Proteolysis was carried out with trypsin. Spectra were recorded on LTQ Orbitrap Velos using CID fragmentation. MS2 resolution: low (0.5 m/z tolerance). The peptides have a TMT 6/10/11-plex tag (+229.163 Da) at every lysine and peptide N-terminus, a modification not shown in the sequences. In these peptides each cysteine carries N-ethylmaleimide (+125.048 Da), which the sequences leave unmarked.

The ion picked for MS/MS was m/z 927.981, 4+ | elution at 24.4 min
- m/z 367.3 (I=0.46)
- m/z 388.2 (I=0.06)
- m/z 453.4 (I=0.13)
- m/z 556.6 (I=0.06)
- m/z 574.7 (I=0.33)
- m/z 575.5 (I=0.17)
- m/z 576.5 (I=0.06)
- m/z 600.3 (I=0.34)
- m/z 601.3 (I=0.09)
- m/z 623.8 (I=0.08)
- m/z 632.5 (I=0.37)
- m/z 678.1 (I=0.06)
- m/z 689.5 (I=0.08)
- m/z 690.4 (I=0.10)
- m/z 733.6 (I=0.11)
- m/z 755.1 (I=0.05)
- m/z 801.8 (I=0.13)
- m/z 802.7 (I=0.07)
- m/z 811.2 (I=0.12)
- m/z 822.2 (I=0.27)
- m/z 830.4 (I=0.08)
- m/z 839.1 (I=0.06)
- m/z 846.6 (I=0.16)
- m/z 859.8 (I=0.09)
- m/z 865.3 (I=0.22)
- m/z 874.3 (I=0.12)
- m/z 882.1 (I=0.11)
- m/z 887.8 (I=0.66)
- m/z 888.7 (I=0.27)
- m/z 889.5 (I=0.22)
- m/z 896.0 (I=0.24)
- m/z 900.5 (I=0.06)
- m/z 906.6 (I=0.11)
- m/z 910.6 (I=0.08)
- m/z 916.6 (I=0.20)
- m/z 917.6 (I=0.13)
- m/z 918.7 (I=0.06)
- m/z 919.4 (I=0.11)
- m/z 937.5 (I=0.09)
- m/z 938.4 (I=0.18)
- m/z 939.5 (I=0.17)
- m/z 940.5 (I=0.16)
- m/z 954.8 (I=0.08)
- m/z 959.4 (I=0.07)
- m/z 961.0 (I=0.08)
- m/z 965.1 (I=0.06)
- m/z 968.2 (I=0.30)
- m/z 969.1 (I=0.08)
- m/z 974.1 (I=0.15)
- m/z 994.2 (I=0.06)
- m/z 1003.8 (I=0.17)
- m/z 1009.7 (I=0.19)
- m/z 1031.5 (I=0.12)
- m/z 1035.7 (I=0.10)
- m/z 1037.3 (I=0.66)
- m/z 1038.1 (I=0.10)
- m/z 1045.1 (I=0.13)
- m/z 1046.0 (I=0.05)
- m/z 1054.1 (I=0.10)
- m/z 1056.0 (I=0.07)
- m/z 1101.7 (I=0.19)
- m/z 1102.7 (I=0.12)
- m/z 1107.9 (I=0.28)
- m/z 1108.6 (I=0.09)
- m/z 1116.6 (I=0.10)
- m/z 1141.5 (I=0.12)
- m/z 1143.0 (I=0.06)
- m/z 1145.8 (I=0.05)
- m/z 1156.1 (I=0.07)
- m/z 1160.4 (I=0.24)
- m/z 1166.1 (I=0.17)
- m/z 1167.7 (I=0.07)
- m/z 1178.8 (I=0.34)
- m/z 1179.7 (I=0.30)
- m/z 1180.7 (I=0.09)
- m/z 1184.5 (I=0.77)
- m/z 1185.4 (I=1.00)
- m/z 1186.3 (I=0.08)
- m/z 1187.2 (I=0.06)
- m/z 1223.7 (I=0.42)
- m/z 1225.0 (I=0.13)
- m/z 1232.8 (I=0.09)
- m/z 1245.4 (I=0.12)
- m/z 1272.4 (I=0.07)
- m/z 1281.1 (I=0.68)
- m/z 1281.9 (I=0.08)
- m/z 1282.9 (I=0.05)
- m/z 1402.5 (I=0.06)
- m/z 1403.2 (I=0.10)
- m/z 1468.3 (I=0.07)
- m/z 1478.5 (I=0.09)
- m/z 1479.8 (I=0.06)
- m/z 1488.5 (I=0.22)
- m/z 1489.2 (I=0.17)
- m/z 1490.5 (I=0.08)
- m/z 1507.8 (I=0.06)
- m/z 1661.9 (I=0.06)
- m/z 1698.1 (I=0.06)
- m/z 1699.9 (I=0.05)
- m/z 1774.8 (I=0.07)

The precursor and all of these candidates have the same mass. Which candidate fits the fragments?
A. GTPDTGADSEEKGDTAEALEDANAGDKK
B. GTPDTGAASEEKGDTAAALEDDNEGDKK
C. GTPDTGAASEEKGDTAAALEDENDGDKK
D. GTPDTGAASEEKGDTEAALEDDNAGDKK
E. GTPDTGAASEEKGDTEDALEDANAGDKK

B fits best.

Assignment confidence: high, 99%
Peak labels:
y2 733.6
y2++ 367.3
y4++ 453.4
y6++ 574.7
y7++ 632.5
y9 1507.8
y10++ 811.2
y11++ 846.6
y12++ 882.1
y14++ 968.2
y16++ 1054.1
y17++ 1232.8
y17+++ 822.2
y18+++ 865.3
y21+++ 961.0
y23+++ 1003.8
y24+++ 1037.3
b2 388.2
b4 600.3
b8 900.5
b10 1116.6
b11 1245.4
b14 1774.8
b14++ 887.8
b15++ 938.4
b16++ 974.1
b17++ 1009.7
b19++ 1101.7
b20++ 1166.1
b21++ 1223.7
b22++ 1281.1
b16-H2O++ 965.1
b26-H2O++ 1479.8
b18++ or y16-H2O++ 1045.1
b4 M+1 601.3